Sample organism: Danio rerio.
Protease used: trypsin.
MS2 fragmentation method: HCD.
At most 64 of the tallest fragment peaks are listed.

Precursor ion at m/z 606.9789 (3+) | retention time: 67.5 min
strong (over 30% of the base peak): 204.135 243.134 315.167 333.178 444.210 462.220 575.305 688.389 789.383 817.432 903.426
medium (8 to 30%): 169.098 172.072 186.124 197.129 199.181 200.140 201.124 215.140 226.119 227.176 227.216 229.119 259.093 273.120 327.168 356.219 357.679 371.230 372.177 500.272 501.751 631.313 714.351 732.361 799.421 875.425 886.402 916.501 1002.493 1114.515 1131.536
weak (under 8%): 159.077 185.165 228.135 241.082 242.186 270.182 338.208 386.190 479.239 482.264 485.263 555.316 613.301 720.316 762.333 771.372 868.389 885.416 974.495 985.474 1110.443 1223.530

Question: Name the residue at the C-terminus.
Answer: K, lysine.

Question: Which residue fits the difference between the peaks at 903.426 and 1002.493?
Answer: The residue mass of valine (V) is 99.068, which matches the gap of 99.067.

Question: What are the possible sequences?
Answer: KLEEMTGNVELLEEGK
Confidence: 0.99

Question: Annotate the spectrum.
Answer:
159.077 → TG internal
172.072 → GN internal
186.124 → y2-H2O
199.181 → LL-CO internal
201.124 → VE-CO internal
204.135 → y2
215.140 → LE-CO internal
227.176 → LL internal
229.119 → VE internal
241.082 → EE-H2O internal
242.186 → b2
243.134 → LE internal
259.093 → EE internal
273.120 → TGN internal
315.167 → y3-H2O
333.178 → y3
338.208 → ELL-H2O internal
356.219 → ELL internal
357.679 → b6-H2O++
371.230 → b3
372.177 → LEE internal
386.190 → b7-H2O++
444.210 → y4-H2O
462.220 → y4
482.264 → b4-H2O
485.263 → ELLE internal
500.272 → b4
501.751 → b9++
575.305 → y5
613.301 → b5-H2O
631.313 → b5
688.389 → y6
714.351 → b6-H2O
732.361 → b6
771.372 → b7-H2O
789.383 → b7
799.421 → y7-H2O
817.432 → y7
875.425 → a8
885.416 → b8-H2O
886.402 → b8-NH3
903.426 → b8
916.501 → y8
974.495 → a9
985.474 → b9-NH3
1002.493 → b9
1114.515 → b10-NH3
1131.536 → b10

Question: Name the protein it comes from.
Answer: Myosin-11a isoform X1 (myh11a, A0A8M9QFE6), residues 1386 to 1401.